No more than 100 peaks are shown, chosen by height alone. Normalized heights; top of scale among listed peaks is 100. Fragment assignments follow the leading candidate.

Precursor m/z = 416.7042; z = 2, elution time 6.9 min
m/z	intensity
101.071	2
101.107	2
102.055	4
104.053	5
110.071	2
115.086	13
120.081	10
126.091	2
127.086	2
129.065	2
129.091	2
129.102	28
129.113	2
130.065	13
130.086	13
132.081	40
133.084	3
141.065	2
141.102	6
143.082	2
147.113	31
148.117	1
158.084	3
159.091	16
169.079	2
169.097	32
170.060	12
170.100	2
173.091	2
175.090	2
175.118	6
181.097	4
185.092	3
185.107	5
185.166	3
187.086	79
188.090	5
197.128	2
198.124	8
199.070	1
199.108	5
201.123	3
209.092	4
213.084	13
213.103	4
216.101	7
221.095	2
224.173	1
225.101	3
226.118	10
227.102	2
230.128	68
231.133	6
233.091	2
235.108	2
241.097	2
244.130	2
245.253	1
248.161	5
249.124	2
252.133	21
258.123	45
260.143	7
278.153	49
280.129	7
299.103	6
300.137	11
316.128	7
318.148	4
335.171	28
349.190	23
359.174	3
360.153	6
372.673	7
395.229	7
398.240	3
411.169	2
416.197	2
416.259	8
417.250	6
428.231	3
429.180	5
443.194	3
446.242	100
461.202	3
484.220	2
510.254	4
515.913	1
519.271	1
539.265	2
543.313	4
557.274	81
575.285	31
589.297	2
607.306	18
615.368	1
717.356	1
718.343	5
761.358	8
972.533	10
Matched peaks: 101.107 [imm K], 102.055 [imm E], 104.053 [imm M], 129.102 [y1-H2O], 130.086 [y1-NH3], 141.102 [internal PA-CO], 147.113 [y1], 148.117 [y1 13C], 159.091 [imm W], 169.097 [internal PA], 170.100 [internal PA 13C], 199.108 [internal EP-CO], 209.092 [internal EP-H2O], 227.102 [internal EP], 230.128 [a2], 231.133 [a2 13C], 258.123 [b2], 260.143 [y2-H2O], 278.153 [y2], 300.137 [internal PAM], 316.128 [internal WE], 349.190 [y3], 359.174 [a3], 372.673 [y6-NH3^2], 428.231 [y4-H2O], 429.180 [internal EPAM], 446.242 [y4], 484.220 [b4], 557.274 [y5-H2O], 575.285 [y5], 761.358 [y6]
Best hit: AWEPAMK
Est. probability: 99%
Modifications: none | Calculated monoisotopic mass: 831.3949 Da | Measured neutral mass: 831.394 Da | Order not shown by the fragments: none

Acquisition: The sample was digested using trypsin. Acquired on Orbitrap Fusion Lumos.